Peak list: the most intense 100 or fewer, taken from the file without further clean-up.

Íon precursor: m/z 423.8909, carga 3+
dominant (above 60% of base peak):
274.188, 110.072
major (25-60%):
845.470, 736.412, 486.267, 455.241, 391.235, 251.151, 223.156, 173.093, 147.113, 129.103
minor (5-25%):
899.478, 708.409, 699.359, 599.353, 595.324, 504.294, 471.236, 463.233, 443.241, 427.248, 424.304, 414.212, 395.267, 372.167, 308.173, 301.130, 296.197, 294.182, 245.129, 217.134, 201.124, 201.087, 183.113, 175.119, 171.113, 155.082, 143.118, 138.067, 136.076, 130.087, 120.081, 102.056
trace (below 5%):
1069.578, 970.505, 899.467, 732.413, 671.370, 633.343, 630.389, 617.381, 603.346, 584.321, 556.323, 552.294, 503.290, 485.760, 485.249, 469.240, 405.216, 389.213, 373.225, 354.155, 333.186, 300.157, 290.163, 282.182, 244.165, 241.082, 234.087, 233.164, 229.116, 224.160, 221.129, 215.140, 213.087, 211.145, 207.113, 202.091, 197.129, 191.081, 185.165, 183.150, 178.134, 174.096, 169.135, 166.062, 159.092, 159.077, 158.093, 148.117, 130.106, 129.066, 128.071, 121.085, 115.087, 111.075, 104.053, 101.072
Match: AEVAYHLPDVR 0.99
Elemental formula: C57H88N16O17
Error: -0.4 ppm
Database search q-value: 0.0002
Protein match: Methoxymalonate biosynthesis protein (SRIMR7_12715, A0ABY3YZ74)
Location: 128-138
Species: Streptomyces rimosus
Marked peaks: 175.12 = y1, 274.19 = y2, 389.21 = y3, 486.27 = y4, 599.35 = y5, 736.41 = y6, 899.48 = y7, 970.51 = y8, 485.76 = y8++, 1069.58 = y9, 201.09 = b2, 300.16 = b3, 158.09 = y1-NH3, 469.24 = y4-NH3, 173.09 = a2, 372.17 = int(AYH), 414.21 = int(YHL), 463.23 = int(HLPD), 471.24 = int(VAYH), 485.25 = int(AYHL), 102.06 = immonium E, 110.07 = immonium H, 136.08 = immonium Y, 111.08 = immonium H M+1, 174.10 = a2 M+1, 202.09 = b2 M+1

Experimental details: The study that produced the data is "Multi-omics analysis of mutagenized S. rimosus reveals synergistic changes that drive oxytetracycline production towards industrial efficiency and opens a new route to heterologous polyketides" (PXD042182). Derived from Streptomyces rimosus subsp. rimosus. The sample: material: cells. Protein digestion was performed with trypsin. The peptides were measured on Q Exactive HF. Fragment peaks have been charge-reduced to 1+ wherever their charge could be determined.